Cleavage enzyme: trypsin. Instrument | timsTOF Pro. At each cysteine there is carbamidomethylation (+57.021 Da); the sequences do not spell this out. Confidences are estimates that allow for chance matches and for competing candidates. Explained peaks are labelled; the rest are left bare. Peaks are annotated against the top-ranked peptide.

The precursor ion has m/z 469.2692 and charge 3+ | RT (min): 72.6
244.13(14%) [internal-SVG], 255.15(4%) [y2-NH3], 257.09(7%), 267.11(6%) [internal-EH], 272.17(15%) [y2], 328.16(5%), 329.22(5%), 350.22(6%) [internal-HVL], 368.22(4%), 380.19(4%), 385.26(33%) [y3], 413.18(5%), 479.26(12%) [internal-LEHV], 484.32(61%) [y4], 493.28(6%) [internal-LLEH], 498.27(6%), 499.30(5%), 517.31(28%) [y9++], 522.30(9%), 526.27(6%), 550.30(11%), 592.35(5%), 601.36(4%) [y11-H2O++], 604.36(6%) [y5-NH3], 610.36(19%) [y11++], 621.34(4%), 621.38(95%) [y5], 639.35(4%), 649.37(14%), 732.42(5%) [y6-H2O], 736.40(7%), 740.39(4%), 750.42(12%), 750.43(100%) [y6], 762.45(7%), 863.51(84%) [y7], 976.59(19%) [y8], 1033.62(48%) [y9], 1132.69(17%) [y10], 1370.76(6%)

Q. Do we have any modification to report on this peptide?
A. None.

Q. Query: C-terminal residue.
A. R, that is, arginine.

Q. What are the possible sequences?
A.
* WSVGLLEHVLPR, probability 99%